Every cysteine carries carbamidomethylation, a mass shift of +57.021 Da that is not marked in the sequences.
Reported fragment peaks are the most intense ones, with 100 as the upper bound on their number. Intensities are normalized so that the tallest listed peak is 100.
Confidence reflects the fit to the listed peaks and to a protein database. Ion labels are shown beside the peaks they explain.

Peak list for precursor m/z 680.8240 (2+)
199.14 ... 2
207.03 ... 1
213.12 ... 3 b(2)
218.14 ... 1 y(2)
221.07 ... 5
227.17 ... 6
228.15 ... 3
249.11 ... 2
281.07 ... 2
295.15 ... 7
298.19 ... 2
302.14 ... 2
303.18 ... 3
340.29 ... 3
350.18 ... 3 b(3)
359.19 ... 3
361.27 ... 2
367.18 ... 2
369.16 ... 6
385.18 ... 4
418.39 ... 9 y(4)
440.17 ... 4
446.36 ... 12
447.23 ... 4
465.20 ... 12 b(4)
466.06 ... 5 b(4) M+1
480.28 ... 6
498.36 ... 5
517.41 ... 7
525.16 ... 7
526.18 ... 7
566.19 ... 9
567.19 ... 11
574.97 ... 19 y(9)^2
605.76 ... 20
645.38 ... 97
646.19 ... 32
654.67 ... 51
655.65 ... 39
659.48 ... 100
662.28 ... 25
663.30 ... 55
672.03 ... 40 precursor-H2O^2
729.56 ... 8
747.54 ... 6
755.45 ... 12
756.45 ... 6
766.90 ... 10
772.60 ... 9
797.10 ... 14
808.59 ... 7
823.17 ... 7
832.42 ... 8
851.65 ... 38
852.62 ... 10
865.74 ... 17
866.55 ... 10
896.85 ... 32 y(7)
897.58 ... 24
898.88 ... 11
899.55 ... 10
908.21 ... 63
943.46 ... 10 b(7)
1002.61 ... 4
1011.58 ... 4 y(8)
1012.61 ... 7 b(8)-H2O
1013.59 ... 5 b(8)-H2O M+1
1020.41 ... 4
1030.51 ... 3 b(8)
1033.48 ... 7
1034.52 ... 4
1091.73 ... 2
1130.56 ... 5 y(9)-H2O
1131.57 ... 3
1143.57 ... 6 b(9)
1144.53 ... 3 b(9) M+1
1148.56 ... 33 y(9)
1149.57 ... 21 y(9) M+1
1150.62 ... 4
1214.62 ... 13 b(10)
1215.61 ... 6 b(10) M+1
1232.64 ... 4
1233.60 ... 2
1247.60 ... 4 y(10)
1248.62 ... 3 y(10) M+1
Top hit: IVDDYWESLAK + a sodium ion in place of a proton (+21.982 Da) (site open)
Confidence: 90%
Not ruled out: none
From protein: SWI/SNF global transcription activator complex subunit SWP82 (SWP82, P43554) | Species: Saccharomyces cerevisiae

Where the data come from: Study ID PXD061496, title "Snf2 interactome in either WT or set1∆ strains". The sample was obtained from Saccharomyces cerevisiae. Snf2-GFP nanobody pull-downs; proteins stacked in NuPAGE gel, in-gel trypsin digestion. The sample: material: Snf2-GFP affinity purification; extract: GFP nanobody pull-down, in-gel trypsin digest. Digested with trypsin. Mass spectrometer used: Orbitrap Fusion. Low-resolution MS/MS; allow 0.5 m/z on fragment masses.